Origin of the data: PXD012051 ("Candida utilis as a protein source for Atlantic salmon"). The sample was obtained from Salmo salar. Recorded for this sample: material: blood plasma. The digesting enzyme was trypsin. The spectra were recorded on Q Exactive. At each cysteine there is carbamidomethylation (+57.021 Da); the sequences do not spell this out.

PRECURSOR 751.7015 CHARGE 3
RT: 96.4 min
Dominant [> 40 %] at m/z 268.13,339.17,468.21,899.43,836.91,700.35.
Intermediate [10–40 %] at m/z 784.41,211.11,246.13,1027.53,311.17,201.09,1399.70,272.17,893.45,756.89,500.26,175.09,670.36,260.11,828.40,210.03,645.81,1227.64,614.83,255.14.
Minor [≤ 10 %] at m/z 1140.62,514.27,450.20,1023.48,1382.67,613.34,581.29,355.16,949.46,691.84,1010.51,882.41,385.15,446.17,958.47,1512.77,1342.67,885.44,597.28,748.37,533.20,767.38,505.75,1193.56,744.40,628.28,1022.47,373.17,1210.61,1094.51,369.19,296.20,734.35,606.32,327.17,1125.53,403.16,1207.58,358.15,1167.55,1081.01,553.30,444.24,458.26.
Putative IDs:
  LN(-nh3)GAEICIGDSLKDNGINNPR (75%)
  none of these (25%)
Fragment matches: 272.17 is y2 +PR; 500.26 is y4 +NN; 613.34 is y5 +I; 670.36 is y6 +G; 784.41 is y7 +N; 899.43 is y8 +D; 1027.53 is y9 +K; 514.27 is y9++; 1140.62 is y10 +L; 1227.64 is y11 +S; 1342.67 is y12 +D; 1399.70 is y13 +G; 700.35 is y13++; 1512.77 is y14 +I; 756.89 is y14++; 836.91 is y15++ +C; 893.45 is y16++ +I; 211.11 is b2 +LN(-nh3); 268.13 is b3 +G; 339.17 is b4 +A; 468.21 is b5 +E; 581.29 is b6 +I; 255.14 is y2-NH3; 369.19 is y3-NH3; 767.38 is y7-NH3; 882.41 is y8-NH3; 1010.51 is y9-NH3; 505.75 is y9-NH3++; 1210.61 is y11-NH3; 1382.67 is y13-NH3; 691.84 is y13-NH3++; 748.37 is y14-NH3++; 828.40 is y15-NH3++; 949.46 is y17-NH3++; 450.20 is b5-H2O; 311.17 is a4; 553.30 is a6; 201.09 is AE internal; 373.17 is IGDS internal; 385.15 is EIC-H2O internal; 403.16 is EIC internal; 444.24 is DSLK internal; 446.17 is CIGD internal